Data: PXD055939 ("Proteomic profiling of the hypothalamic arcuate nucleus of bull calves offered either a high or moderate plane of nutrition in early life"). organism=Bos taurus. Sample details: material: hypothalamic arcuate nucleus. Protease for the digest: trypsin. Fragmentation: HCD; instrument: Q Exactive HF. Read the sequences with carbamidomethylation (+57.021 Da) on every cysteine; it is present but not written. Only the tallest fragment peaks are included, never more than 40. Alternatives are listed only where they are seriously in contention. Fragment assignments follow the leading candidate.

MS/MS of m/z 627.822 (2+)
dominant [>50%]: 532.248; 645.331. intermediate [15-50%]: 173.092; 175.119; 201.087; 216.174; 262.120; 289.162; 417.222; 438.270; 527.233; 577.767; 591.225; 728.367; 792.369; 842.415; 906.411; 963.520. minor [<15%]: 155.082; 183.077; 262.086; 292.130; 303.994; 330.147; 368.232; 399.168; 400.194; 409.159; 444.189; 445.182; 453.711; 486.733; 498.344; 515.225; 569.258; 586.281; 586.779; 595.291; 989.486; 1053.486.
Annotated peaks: -
Top hit: no reliable match
Precursor neutral mass: 1253.629 Da